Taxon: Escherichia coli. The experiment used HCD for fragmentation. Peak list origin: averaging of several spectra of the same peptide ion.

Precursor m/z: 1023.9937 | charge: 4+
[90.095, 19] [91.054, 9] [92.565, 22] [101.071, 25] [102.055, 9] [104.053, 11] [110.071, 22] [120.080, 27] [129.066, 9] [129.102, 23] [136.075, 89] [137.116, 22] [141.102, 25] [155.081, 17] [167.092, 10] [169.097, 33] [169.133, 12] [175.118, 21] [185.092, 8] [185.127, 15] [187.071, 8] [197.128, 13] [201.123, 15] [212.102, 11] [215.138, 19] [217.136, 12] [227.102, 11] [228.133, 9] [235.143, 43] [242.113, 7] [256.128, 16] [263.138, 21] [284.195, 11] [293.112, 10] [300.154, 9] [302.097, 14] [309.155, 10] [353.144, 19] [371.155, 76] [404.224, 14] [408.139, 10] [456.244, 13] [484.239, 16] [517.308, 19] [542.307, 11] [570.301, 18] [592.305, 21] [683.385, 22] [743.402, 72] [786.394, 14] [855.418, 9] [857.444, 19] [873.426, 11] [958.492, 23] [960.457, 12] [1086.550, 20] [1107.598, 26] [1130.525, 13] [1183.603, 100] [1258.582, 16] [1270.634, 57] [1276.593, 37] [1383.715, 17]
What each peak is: 175.118 y1, 404.224 y3, 517.308 y4, 743.402 y6, 857.444 y7, 958.492 y8, 1086.550 y10, 1183.603 y11, 592.305 y11(2+), 1270.634 y12, 1383.715 y13, 263.138 b2, 570.301 b5, 683.385 b6, 786.394 b7, 873.426 b8, 960.457 b9, 1276.593 b12, 855.418 b8-H2O, 1130.525 b11-H2O, 1258.582 b12-H2O, 235.143 a2, 542.307 a5, 129.066 int. GA, 141.102 int. PA-CO, 155.081 int. PG, 169.097 int. PA, 185.092 int. SP, 187.071 int. EG, 197.128 int. LT-H2O, 201.123 int. IS, 212.102 int. NP, 215.138 int. LT, 227.102 int. PE, 242.113 int. SPG, 256.128 int. PAS, 284.195 int. GIL, 293.112 int. YE, 300.154 int. EGI, 302.097 int. DEG, 371.155 int. PASD, 408.139 int. YED, 484.239 int. PASDI, 101.071 imm. Q, 102.055 imm. E, 104.053 imm. M, 110.071 imm. H, 136.075 imm. Y
Peptide: YVIGHLCSSSTQPASDIYEDEGILMISPGATNPELTQR
Confidence: fairly confident, 90%
Molecular formula: C176H278N46O62S2; Monoisotopic mass: 4091.9456 Da; Bond coverage: 17 of 37; Order not shown by the fragments: Y1-V2, I3-H5, S10-Q12, P13-M25, G29-A30, P33-E34, T36-Q37